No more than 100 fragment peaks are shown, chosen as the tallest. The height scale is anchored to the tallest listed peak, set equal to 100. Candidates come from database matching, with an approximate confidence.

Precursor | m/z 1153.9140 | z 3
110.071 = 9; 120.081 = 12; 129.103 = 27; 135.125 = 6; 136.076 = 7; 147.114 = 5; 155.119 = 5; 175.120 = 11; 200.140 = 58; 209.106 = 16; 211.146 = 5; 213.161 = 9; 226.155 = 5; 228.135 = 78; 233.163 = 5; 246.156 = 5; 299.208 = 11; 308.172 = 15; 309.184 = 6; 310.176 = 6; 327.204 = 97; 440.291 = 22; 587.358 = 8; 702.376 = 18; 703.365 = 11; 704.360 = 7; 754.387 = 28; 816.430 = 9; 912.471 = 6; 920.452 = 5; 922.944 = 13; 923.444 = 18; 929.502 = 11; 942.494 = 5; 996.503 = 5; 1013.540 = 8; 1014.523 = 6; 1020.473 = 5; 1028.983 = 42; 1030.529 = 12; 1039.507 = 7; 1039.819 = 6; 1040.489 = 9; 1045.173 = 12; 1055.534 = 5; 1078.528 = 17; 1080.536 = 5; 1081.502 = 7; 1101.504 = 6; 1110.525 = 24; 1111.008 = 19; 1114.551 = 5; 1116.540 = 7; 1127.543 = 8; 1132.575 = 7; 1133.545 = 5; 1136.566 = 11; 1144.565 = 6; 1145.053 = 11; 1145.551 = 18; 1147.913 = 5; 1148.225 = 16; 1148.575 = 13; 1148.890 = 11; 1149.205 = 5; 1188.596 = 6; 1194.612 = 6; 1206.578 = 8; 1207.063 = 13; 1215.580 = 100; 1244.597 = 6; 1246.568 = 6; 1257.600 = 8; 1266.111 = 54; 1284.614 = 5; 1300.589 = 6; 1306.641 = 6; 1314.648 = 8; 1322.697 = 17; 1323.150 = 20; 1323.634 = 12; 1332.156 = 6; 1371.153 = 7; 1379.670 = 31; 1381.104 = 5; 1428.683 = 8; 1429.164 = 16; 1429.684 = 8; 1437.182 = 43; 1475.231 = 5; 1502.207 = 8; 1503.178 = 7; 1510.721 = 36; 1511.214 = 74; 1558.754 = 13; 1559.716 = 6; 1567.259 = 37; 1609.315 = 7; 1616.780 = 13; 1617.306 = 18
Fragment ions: [(120.081, "Imm-F"), (136.076, "Imm-Y"), (175.120, "y1"), (200.140, "a2"), (211.146, "int. PI"), (213.161, "int. LV"), (228.135, "b2"), (299.208, "a3"), (310.176, "b3-NH3"), (327.204, "b3"), (440.291, "b4"), (587.358, "b5"), (702.376, "b6"), (754.387, "y6"), (816.430, "b7"), (922.944, "y15++"), (923.444, "y15++ 13C"), (929.502, "b8"), (1013.540, "b9-NH3"), (1020.473, "y17-NH3++"), (1028.983, "y17++"), (1040.489, "y9"), (1045.173, "y26+++"), (1101.504, "y18-H2O++"), (1110.525, "y18++"), (1147.913, "prec-H2O+++"), (1148.225, "prec-NH3+++"), (1206.578, "y20-H2O++"), (1207.063, "y20-NH3++"), (1215.580, "y20++"), (1257.600, "y21-NH3++"), (1266.111, "y21++"), (1371.153, "y23-NH3++"), (1379.670, "y23++"), (1428.683, "y24-NH3++"), (1437.182, "y24++"), (1502.207, "y25-NH3++"), (1510.721, "y25++"), (1511.214, "y25++ 13C"), (1558.754, "y26-NH3++"), (1567.259, "y26++"), (1616.780, "y27++")]
Call: NLVLFDNLTPIYPDRQFIMENGDKNYSSR
Confidence in the match: 99%
Theoretical neutral mass: 3458.6929 Da
Cleavages seen: 14 of 28
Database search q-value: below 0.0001
From protein: Transcription termination factor Rho (rho, Q72BR3)
Location: 129-157
Residues the ladder does not order: N1-L2, P10-I11, P13-D14, R15-E20, N21-D23, K24-S28

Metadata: Species in the dataset: Nitratidesulfovibrio vulgaris str. Hildenborough and Methanococcus maripaludis S2. Stationary-phase cells pelleted, washed, sonicated in Tris; 100 µg protein reduced, alkylated and trypsin-digested by protein aggregation capture; peptides analysed by EASY nanoLC1000 with Orbitrap Exploris 480 MS/MS, label-free. Peptides were produced with trypsin as the protease. Measured on Orbitrap Exploris 480 (HCD).